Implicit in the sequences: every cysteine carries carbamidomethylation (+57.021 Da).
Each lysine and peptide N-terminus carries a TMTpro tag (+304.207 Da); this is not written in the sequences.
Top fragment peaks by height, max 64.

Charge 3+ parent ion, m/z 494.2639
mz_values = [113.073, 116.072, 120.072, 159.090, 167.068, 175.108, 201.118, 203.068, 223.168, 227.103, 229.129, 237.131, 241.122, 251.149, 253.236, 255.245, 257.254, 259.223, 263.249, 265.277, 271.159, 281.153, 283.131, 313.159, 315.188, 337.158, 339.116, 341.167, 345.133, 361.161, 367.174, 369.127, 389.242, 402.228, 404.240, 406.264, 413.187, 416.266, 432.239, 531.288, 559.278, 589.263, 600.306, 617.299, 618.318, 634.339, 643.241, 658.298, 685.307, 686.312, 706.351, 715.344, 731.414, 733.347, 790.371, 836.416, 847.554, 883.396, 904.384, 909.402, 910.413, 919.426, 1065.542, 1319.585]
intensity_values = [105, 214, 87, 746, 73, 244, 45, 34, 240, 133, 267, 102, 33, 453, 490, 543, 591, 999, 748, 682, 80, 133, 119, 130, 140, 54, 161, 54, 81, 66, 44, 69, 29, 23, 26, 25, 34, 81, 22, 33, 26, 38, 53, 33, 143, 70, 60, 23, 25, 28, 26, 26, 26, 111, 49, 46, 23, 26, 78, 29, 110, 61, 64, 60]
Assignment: TRWDSDLQR
Conf.: high
Molecular formula: C57[13C]7H102N18[15N]2O20
Precursor mass error: -3.8 ppm
Cleavages seen: 6 of 8
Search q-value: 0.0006
Neutral mass: 1479.770 Da
Explained peaks: Imm-W (159.090), y6^2 (367.174), b1 (406.264), y3 (416.266), b4^2 (432.239), y4 (531.288), y5-18 (600.306), y5 (618.318), y6-18 (715.344), b3-17 (731.414), y6 (733.347), y7 (919.426), b6 (1065.542)

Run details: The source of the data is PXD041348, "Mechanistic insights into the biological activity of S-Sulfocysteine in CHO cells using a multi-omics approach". Source organism: Cricetulus griseus. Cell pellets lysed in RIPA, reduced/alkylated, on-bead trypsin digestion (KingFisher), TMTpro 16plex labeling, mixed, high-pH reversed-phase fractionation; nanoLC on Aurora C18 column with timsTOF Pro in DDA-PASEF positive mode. Experimental condition: run type: fraction series; strain: CHO-K1 GS; material: cells; extract: tryptic peptides, high pH reversed-phase fraction; fraction: fraction 2. Cleavage enzyme: trypsin. Instrument of acquisition: timsTOF Pro.